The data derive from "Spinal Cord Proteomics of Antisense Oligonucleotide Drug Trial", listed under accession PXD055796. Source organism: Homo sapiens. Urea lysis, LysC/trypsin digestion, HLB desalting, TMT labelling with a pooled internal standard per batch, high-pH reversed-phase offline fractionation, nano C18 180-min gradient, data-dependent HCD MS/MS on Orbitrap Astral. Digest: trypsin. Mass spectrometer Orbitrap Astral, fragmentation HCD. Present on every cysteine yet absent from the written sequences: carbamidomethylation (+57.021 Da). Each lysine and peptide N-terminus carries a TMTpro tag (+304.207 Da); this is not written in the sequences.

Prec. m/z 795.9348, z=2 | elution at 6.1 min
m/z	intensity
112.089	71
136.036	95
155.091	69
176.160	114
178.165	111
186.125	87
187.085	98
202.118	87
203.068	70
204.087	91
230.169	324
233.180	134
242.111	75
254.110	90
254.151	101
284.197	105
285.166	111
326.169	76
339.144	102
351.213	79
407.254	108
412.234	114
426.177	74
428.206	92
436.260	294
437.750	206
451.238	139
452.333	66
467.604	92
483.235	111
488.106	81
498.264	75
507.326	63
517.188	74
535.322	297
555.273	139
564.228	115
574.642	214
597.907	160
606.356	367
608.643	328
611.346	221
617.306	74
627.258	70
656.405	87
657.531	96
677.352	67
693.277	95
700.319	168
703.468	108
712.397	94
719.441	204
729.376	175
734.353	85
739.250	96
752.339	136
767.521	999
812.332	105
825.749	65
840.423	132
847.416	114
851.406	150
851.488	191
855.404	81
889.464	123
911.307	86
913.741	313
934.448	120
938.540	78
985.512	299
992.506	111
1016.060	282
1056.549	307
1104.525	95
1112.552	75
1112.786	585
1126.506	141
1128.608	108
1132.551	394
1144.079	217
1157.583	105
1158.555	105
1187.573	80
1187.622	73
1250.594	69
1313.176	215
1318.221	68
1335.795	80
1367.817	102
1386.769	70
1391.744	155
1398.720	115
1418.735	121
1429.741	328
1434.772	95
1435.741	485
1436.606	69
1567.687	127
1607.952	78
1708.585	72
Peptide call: MVALCTCK
Chance of being right: 0.99
Modifications: only the fixed ones; Calculated mass: 1589.8589 Da; Mass error: -2.4 ppm; Intensity explained: 16%; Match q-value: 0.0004; Order not fixed by the main ion series: C7-K8
Fragment ions: y2 = 611.346, y3 = 712.397, y5 = 985.512, y6 = 1056.549, b1 = 436.260, b2 = 535.322, b3 = 606.356, b4 = 719.441, y4-NH3 = 855.404, y4-NH3++ = 428.206, a2 = 507.326